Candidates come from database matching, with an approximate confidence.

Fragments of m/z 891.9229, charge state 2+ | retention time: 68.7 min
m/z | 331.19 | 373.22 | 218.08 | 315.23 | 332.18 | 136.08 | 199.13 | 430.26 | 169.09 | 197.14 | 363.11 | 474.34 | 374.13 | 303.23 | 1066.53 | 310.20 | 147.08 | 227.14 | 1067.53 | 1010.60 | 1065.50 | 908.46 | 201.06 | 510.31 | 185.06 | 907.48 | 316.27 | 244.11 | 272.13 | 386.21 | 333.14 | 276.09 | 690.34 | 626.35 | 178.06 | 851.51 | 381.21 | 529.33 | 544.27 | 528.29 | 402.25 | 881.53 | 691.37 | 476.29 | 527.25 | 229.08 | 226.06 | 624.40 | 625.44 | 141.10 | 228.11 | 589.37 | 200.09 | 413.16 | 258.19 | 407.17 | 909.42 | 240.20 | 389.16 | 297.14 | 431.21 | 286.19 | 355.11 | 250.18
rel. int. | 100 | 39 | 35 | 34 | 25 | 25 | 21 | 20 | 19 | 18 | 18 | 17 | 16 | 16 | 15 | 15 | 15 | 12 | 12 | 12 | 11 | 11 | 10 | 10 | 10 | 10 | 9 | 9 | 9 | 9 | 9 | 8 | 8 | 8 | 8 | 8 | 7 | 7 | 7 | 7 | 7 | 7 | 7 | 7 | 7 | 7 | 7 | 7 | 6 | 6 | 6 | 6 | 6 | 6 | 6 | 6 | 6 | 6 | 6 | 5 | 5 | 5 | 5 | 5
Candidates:
1. SC[Carbamidomethyl]DLALLETYC[Carbamidomethyl]AAPAK, 99%
Mods: carbamidomethylation on C2 and carbamidomethylation on C11
Formula: C76H123N19O26S2
Precursor mass error: -0.9 ppm
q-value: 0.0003
Observed mass: 1781.831 Da
Order not shown by the fragments: S1-D3, A5-L7, T9-A12
Assignments:
y2	218.08
y3	315.23
imm Y	136.08
b3	363.11
y1	147.08
y9	1010.60
y2-NH3	201.06
y4	386.21
b5-H2O	529.33
y8	881.53
b4	476.29
y3-H2O	297.14

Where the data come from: The digest was prepared with trypsin. Ion dissociation was performed by HCD. The fragment scans are low resolution (about ±0.5 m/z).